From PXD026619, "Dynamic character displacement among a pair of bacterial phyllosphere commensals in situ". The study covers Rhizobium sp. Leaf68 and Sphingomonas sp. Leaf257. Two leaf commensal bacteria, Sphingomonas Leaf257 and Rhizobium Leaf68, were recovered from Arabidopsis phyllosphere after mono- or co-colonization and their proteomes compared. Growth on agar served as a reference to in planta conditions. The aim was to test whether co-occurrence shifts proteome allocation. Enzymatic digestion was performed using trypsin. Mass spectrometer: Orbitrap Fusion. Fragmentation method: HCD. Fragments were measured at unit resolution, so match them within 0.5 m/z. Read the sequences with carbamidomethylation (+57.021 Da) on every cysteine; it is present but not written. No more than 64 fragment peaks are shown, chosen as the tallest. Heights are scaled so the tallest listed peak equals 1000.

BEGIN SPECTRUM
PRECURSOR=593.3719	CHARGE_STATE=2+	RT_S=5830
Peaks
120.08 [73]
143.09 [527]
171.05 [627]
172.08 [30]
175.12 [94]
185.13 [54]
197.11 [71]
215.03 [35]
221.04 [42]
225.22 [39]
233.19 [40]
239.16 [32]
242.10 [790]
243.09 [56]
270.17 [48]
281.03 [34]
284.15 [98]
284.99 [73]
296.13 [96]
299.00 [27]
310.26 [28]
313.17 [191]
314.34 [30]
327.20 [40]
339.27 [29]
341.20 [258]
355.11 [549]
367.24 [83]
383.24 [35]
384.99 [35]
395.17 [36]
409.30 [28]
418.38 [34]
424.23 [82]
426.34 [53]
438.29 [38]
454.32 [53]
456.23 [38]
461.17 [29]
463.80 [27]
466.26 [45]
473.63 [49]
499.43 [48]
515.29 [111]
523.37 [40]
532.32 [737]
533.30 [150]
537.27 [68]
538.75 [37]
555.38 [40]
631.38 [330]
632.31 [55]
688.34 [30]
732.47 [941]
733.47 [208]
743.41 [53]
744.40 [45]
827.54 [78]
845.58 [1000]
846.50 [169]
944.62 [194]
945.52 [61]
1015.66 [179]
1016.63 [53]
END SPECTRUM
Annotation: 175.12 (y(1) +R) | 532.32 (y(4) +PFI) | 631.38 (y(5) +V) | 732.47 (y(6) +T) | 845.58 (y(7) +L) | 944.62 (y(8) +V) | 1015.66 (y(9) +A) | 171.05 (b(2) +AV) | 242.10 (b(3) +A) | 341.20 (b(4) +V) | 454.32 (b(5) +L) | 555.38 (b(6) +T) | 270.17 (y(2)-18) | 515.29 (y(4)-17) | 827.54 (y(7)-18) | 537.27 (b(6)-18) | 143.09 (a(2)) | 313.17 (a(4)) | 426.34 (a(5)) | 120.08 (imm(F)) | 533.30 (y(4) isotope) | 632.31 (y(5) isotope) | 846.50 (y(7) isotope) | 945.52 (y(8) isotope) | 1016.63 (y(9) isotope)
Peptide call: AVAVLTVPFIR [99%]
Calculated monoisotopic mass: 1184.7281 Da
Precursor mass error: +0.9 ppm
Backbone bonds with an ion: 7 of 10
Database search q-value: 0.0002
Precursor neutral mass: 1184.729 Da
Residues whose order the peaks leave open: A1-V2, P8-I10